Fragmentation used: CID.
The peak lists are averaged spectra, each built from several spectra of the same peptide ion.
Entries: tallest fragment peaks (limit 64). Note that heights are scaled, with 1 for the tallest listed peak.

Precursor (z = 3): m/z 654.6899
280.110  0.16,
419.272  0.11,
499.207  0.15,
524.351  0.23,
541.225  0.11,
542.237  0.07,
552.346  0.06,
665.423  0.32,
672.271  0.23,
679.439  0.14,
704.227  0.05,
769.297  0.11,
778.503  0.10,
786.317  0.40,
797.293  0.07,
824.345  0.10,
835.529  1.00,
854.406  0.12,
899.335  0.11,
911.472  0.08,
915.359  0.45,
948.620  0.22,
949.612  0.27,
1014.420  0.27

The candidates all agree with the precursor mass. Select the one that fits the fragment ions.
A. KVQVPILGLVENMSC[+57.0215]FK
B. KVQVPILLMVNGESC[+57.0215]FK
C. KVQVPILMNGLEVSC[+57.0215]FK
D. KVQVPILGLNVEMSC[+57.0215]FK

A, which is KVQVPILGLVENMSC[+57.0215]FK.

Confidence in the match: almost certain, 99%
Peak annotations: 541.23 -> y4, 672.27 -> y5, 786.32 -> y6, 915.36 -> y7, 1014.42 -> y8, 552.35 -> b5, 665.42 -> b6, 778.50 -> b7, 835.53 -> b8, 948.62 -> b9, 524.35 -> b10^2+, 769.30 -> y6-NH3, 499.21 -> y8-NH3^2+, 542.24 -> y4 isotope